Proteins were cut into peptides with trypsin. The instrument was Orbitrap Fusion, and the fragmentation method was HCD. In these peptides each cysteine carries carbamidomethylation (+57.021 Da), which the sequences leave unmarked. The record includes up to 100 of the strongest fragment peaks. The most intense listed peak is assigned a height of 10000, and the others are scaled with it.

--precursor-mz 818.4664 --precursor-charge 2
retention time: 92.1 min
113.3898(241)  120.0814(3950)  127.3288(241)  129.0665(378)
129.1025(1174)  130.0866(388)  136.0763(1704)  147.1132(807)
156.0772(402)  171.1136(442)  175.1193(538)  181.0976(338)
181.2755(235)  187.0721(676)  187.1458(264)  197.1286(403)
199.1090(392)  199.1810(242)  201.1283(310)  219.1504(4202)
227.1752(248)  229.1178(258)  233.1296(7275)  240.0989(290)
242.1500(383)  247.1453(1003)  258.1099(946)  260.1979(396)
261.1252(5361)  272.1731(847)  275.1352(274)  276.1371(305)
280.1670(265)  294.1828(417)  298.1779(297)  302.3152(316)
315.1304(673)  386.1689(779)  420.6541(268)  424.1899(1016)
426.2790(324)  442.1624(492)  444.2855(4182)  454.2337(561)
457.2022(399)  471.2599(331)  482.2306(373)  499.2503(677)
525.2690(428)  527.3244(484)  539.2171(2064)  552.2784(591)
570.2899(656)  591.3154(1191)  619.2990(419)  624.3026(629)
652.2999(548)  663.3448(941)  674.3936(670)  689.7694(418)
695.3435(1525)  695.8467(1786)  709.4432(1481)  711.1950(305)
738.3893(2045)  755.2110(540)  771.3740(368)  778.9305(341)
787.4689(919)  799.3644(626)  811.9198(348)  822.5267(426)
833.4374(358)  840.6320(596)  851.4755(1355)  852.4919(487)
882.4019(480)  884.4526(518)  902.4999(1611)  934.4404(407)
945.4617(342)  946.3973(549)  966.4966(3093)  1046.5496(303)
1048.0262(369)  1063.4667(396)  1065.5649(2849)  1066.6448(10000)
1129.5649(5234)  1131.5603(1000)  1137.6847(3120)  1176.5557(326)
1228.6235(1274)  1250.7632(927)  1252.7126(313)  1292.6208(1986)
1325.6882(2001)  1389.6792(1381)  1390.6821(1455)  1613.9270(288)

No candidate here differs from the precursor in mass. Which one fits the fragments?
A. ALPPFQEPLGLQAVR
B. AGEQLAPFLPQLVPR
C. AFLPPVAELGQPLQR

B, namely AGEQLAPFLPQLVPR. The matched b and y ions number 1 for A, 12 for B and 1 for C.

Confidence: firm
Ions assigned: {"175.1193": "y1", "272.1731": "y2", "709.4432": "y6", "822.5267": "y7", "1066.6448": "y9", "1137.6847": "y10", "1250.7632": "y11", "129.0665": "b2", "258.1099": "b3", "386.1689": "b4", "499.2503": "b5", "570.2899": "b6", "240.0989": "b3-H2O", "482.2306": "b5-NH3", "552.2784": "b6-H2O", "471.2599": "a5", "315.1304": "internal GEQ", "120.0814": "imm. F"}
Likely also present: FVPYYDLFM[Oxidation]PSLK (2+, m/z 818.41): y1 147.1132, b2 247.1453, y2 260.1979, y4 444.2855, y6 738.3893, y7 851.4755, y8 966.4966, y9 1129.5649, y11 1389.6792